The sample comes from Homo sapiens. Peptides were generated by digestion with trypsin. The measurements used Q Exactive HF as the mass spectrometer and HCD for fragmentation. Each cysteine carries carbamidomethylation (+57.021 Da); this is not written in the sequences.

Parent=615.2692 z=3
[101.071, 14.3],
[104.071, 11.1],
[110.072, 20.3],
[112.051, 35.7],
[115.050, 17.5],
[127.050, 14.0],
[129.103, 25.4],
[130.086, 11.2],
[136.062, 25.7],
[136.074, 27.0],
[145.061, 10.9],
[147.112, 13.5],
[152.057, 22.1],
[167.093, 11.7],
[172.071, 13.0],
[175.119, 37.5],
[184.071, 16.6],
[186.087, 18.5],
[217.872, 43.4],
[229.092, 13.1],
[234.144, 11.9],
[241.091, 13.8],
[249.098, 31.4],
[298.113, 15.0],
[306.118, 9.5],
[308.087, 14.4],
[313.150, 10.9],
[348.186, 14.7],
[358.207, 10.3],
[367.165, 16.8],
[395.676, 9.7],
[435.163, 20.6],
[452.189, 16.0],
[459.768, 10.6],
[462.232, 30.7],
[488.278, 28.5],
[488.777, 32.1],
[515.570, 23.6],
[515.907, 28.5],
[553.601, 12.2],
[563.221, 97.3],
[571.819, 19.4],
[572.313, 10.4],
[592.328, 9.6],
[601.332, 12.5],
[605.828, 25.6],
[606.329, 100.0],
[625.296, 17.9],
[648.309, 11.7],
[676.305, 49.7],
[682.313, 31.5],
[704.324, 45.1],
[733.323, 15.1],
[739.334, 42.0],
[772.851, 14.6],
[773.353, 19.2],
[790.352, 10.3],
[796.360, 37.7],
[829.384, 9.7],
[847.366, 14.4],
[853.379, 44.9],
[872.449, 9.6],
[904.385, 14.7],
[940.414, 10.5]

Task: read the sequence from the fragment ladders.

Precursor m/z = 615.2692, charge = 3+, neutral mass = 1842.786 Da.

y series (read from the C-terminus; start 19.018, water plus a proton):
y1 147.112: +128.094 = K
y2 234.144: +87.032 = S
y3 348.186: +114.042 = N
y4 462.232: +114.046 = N
y5 625.296: +163.064 = Y
y6 682.313: +57.017 = G
y7 739.334: +57.021 = G
y8 796.360: +57.026 = G
y9 853.379: +57.019 = G
y10 940.414: +87.035 = S
Remainder from the last y ion to MH+: 903.38 = an unread stretch

b series, N-terminal end first, starting from the mass of a proton (1.007):
b2 249.098: +248.091 = tentatively M(+15.99) + T, order unknown
b3 306.118: +57.020 = G
b4 435.163: +129.045 = E
b5 563.221: +128.058 = Q
b6 676.305: +113.084 = L/I
b7 733.323: +57.018 = G
b8 790.352: +57.029 = G
b9 847.366: +57.014 = G
b10 904.385: +57.019 = G

The steps fix [gap 248.091]GEQLGGGGSGGGGYNNSK, where a mass stands for residues that they leave open. Mass does not tell L from I, so L stands for either.

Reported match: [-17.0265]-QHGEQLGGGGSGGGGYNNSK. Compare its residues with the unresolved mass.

The gap of 248.091 is [-17.0265]-QH, calculated 248.091.
Its calculated mass is 1842.788 Da, and the precursor gives 1842.786.

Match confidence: 99%
Fragment ions:
101.071: imm(Q)
110.072: imm(H)
115.050: internal-GG
127.050: internal-GS-H2O
129.103: y1-H2O
130.086: y1-NH3
136.074: imm(Y)
145.061: internal-GS
147.112: y1
172.071: internal-GGG
229.092: internal-NN
234.144: y2
249.098: b2
306.118: b3
313.150: y5++
348.186: y3
367.165: b7++
395.676: b8++
435.163: b4
452.189: internal-HGEQ
462.232: y4
563.221: b5
625.296: y5
648.309: a6
676.305: b6
682.313: y6
733.323: b7
739.334: y7
790.352: b8
796.360: y8
847.366: b9
853.379: y9
904.385: b10
940.414: y10